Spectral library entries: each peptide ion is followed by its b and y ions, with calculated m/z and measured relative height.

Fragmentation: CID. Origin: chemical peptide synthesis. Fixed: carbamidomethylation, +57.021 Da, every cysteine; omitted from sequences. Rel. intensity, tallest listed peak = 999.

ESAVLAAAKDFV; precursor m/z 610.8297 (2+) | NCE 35
217.082:20[b2] 265.155:130[y2] 288.119:90[b3] 325.679:50[y6^2] 380.182:70[y3]
387.187:180[b4] 417.740:30[y8^2] 421.243:20[b9^2] 467.274:20[y9^2] 478.756:160[b10^2]
500.271:270[b5] 502.792:160[y10^2] 508.277:539[y4] 546.308:30[y11^2] 552.290:939[b11^2]
571.309:370[b6] 579.314:719[y5] 642.346:270[b7] 650.351:739[y6] 713.383:320[b8]
721.388:999[y7] 834.472:749[y8] 841.478:200[b9] 933.540:120[y9] 956.505:869[b10]
1004.578:100[y10] 1103.573:579[b11]

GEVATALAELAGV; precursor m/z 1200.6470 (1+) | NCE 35
642.346:20[b7] 672.393:20[y7] 713.383:70[b8] 743.430:20[y8] 842.425:240[b9]
955.509:390[b10] 1026.547:999[b11] 1083.568:639[b12]

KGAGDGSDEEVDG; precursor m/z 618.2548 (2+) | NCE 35
191.066:70[y2] 290.135:30[y3] 419.177:10[y4] 429.209:10[b5] 473.691:110[b10^2]
523.225:380[b11^2] 573.263:40[b7] 580.739:999[b12^2] 688.290:20[b8] 807.300:10[y8]
817.332:50[b9] 946.375:250[b10] 1045.443:480[b11]

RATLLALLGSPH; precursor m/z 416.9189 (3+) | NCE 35
156.077:20[y1] 199.095:10[y4^2] 253.130:20[y2] 255.637:80[y5^2] 312.179:80[y6^2]
313.703:100[b6^2] 340.162:60[y3] 347.698:30[y7^2] 370.245:500[b7^2] 397.183:999[y4]
404.240:40[y8^2] 426.787:699[b8^2] 442.277:10[b4] 455.298:140[b9^2] 460.782:20[y9^2]
498.814:20[b10^2] 510.267:210[y5] 511.306:60[y10^2] 555.361:40[b5] 623.351:20[y6]
626.398:260[b6] 694.388:10[y7] 739.482:440[b7]

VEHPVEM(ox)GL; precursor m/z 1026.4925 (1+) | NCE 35
336.159:20[y3] 366.177:70[b3] 463.230:20[b4] 465.201:20[y4] 562.298:170[b5]
564.270:50[y5] 661.323:999[y6] 691.341:320[b6] 798.381:360[y7] 838.376:300[b7]
895.398:110[b8] 927.424:20[y8]

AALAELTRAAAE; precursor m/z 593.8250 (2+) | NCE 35
219.098:295[y2] 256.166:23[b3] 290.135:45[y3] 327.203:45[b4] 361.172:148[y4]
366.206:34[y7^2] 413.743:57[b8^2] 430.727:23[y8^2] 449.261:114[b9^2] 456.245:68[b5]
466.246:23[y9^2] 484.780:545[b10^2] 517.273:148[y5] 520.298:885[b11^2] 522.788:79[y10^2]
558.306:57[y11^2] 569.329:193[b6] 618.321:148[y6] 670.377:102[b7] 731.405:79[y7]
826.478:318[b8] 860.447:79[y8] 897.515:193[b9] 931.484:45[y9] 968.552:999[b10]
1039.589:284[b11]

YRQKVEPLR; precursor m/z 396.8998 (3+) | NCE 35
175.119:100[y1] 193.132:60[y3^2] 288.203:80[y2] 307.187:40[y5^2] 320.172:70[b2]
338.200:529[b5^2] 371.235:60[y6^2] 385.256:999[y3] 402.722:20[b6^2] 448.230:70[b3]
451.248:10[b7^2] 507.790:50[b8^2] 513.314:30[y8^2] 514.298:460[y4] 576.325:270[b4]
613.367:110[y5] 675.394:20[b5] 804.436:20[b6]

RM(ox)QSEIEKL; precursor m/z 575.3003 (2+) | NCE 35
260.197:193[y2] 389.239:81[y3] 432.202:32[b3] 502.324:97[y4] 509.753:97[b8^2]
519.234:387[b4] 648.277:226[b5] 761.361:500[b6] 890.404:999[b7] 1018.499:64[b8]

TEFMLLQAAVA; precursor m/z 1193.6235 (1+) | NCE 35
735.375:20[b6] 863.433:90[b7] 934.470:90[b8] 1005.507:300[b9] 1104.576:999[b10]

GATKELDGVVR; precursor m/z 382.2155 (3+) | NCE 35
129.066:166[b2] 175.119:42[y1] 215.642:208[y4^2] 273.156:208[y5^2] 274.187:916[y2]
358.208:125[b4] 373.256:208[y3] 430.277:375[y4] 436.230:125[b9^2] 458.267:42[y8^2]
508.790:999[y9^2] 545.304:125[y5] 715.362:42[b7]

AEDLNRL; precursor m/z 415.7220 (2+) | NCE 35
132.102:20[y1] 201.087:440[b2] 288.203:40[y2] 316.114:170[b3] 350.175:160[b6^2]
380.203:30[y6^2] 402.246:180[y3] 429.198:40[b4] 515.330:130[y4] 543.241:10[b5]
630.357:999[y5] 699.342:80[b6] 759.400:10[y6]

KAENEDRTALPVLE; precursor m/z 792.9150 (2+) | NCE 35
261.145:70[y2] 329.182:10[b3] 457.266:350[y4] 508.244:10[b9^2] 564.786:130[b10^2]
570.350:50[y5] 571.806:10[y10^2] 572.267:20[b5] 613.312:150[b11^2] 662.846:729[b12^2]
687.294:80[b6] 719.388:659[b13^2] 728.868:30[y13^2] 843.396:20[b7] 898.536:100[y8]
944.443:20[b8] 1013.563:50[y9] 1015.480:100[b9] 1128.564:999[b10] 1142.605:20[y10]
1256.648:40[y11] 1324.686:50[b12] 1385.691:40[y12] 1456.728:40[y13]

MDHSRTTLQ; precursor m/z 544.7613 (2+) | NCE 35
247.075:10[b2] 260.160:70[y2] 384.134:90[b3] 415.185:70[b7^2] 421.728:999[y7^2]
462.256:180[y4] 471.166:320[b4] 479.241:130[y8^2] 618.357:80[y5] 627.267:50[b5]
705.389:260[y6] 728.314:30[b6] 829.362:90[b7] 842.448:60[y7] 942.446:380[b8]
957.475:30[y8]